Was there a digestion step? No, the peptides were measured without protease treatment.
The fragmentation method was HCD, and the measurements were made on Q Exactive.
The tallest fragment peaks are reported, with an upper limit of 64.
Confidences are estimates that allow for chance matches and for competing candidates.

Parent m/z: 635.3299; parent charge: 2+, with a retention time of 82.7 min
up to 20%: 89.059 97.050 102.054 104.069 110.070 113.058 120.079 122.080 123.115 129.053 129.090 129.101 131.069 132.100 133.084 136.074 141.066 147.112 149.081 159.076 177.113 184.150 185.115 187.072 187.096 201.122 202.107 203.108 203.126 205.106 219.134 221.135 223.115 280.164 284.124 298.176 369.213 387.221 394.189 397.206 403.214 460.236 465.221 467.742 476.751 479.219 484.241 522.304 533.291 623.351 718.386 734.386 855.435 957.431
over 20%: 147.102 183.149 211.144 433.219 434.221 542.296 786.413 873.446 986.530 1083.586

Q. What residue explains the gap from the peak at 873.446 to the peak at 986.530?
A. The observed gap, 113.084, agrees with the residue mass of leucine or isoleucine (L/I), 113.084.

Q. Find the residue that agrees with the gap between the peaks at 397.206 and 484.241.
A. The gap is 87.035, which matches serine (S), residue mass 87.032.

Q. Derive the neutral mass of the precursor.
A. Subtract 1.00728 from the m/z and multiply the result by 2: 1268.645 Da.

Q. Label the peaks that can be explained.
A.
mz,ion
102.054,immonium E
120.079,immonium F
132.100,y(1)
136.074,immonium Y
159.076,a(2)
183.149,int PL-CO
184.150,int PL-CO isotope
187.072,b(2)
201.122,y(2)-H2O
211.144,int PL
219.134,y(2)
280.164,int PLS-H2O
284.124,b(3)
298.176,int PLS
369.213,a(4)
397.206,b(4)
484.241,b(5)
522.304,y(4)
533.291,y(9)-H2O^2
542.296,y(9)^2
623.351,y(5)
718.386,int PLSYTR
786.413,y(6)
855.435,y(7)-H2O
873.446,y(7)
986.530,y(8)
1083.586,y(9)

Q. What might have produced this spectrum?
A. {"GEPLSYTRFSL": "99%"}

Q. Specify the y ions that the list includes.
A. y1, y2, y4, y5, y6, y7, y8 and y9.

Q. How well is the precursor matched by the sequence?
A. The mass error is +4.0 ppm, as the calculated m/z is 635.3273.